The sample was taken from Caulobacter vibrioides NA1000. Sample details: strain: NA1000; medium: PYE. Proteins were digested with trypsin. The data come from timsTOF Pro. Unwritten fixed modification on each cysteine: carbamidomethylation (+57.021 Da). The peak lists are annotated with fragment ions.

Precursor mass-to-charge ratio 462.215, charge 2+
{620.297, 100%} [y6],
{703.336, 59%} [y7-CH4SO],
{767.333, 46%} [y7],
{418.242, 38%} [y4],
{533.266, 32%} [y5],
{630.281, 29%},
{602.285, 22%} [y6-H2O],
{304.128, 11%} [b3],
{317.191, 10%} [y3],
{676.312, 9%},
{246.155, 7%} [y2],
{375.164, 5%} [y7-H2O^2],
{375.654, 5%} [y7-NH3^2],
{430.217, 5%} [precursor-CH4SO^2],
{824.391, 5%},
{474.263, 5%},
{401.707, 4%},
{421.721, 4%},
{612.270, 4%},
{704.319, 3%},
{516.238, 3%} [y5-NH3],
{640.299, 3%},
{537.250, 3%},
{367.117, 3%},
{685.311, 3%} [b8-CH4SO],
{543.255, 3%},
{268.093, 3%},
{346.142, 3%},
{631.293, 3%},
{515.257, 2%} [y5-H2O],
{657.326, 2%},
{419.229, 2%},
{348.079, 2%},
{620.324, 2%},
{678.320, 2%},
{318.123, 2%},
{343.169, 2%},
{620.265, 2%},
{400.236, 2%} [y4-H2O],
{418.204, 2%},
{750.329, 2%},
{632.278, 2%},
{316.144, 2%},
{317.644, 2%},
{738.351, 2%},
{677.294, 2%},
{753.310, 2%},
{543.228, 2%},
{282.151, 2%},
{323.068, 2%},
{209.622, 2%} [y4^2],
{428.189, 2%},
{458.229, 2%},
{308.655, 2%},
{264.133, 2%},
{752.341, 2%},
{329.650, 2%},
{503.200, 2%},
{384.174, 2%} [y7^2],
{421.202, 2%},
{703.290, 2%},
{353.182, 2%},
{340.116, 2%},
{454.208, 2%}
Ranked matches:
- GVM[Oxidation]SDTAAR [0.99]
Mods: oxidation on M3; Elemental formula: C35H62N12O15S; Calculated monoisotopic mass: 922.4178 Da; Explained intensity: 71%; Cleavages seen: 6 of 8; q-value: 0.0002; Protein: Small ribosomal subunit protein uS8 (rpsH, B8H4E8); Protein's organism: Caulobacter vibrioides; Observed mass: 922.415 Da